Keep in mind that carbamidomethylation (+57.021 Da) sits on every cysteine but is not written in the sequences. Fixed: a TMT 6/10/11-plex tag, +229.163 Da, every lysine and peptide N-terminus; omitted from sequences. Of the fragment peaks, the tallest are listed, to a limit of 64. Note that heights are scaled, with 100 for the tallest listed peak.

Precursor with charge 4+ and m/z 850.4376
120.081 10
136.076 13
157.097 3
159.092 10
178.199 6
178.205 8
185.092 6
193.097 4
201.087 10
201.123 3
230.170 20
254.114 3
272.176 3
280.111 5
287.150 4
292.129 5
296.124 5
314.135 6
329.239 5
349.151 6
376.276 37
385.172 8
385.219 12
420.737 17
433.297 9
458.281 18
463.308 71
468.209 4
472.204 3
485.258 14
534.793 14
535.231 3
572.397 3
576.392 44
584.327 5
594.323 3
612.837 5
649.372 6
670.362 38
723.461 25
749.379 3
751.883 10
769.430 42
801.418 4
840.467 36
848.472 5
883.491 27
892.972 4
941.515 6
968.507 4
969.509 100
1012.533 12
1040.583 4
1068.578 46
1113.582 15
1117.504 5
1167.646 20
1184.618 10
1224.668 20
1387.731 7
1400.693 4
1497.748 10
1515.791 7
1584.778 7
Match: VEPDVAEVVGYQWLSPSEATECFLSK [99%]
Calculated mass: 3397.7158 Da
Precursor mass error: +1.6 ppm
Share of listed intensity explained: 82%
Backbone bonds with an ion: 22 of 25
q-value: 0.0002
Stretches of unproven order: P3-D4, W13-L14, S17-E18
Assignments:
120.081 10 imm. F
136.076 13 imm. Y
157.097 3 int. VG
159.092 10 imm. W
178.199 6 ?
178.205 8 ?
185.092 6 int. SP
193.097 4 ?
201.087 10 int. AE
201.123 3 int. LS
230.170 20 whole tag
254.114 3 ?
272.176 3 ?
280.111 5 ?
287.150 4 ?
292.129 5 int. YQ
296.124 5 int. PSE-H2O
314.135 6 int. PSE
329.239 5 b1
349.151 6 int. GYQ
376.276 37 y1
385.172 8 int. PSEA
385.219 12 ?
420.737 17 ?
433.297 9 ?
458.281 18 b2
463.308 71 y2
468.209 4 ?
472.204 3 ?
485.258 14 ?
534.793 14 ?
535.231 3 int. GYQW
572.397 3 ?
576.392 44 y3
584.327 5 ?
594.323 3 ?
612.837 5 ?
649.372 6 ?
670.362 38 b4
723.461 25 y4
749.379 3 y11^2
751.883 10 ?
769.430 42 b5
801.418 4 ?
840.467 36 b6
848.472 5 ?
883.491 27 y5
892.972 4 ?
941.515 6 a7
968.507 4 ?
969.509 100 b7
1012.533 12 y6
1040.583 4 a8
1068.578 46 b8
1113.582 15 y7
1117.504 5 ?
1167.646 20 b9
1184.618 10 y8
1224.668 20 b10
1387.731 7 b11
1400.693 4 y10
1497.748 10 y11
1515.791 7 b12
1584.778 7 y12

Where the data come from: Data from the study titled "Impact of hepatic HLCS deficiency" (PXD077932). The sample was sourced from Mus musculus. Conditions of this sample: run type: fraction series; material: liver; genotype: Hlcs floxed; time: 24 h fasted; tmt mix: eGFP-injected control and iCre-injected Hlcs liver knockout; fraction: 5. Proteolysis was carried out with trypsin. Instrument: Orbitrap Fusion Lumos (fragmentation by HCD).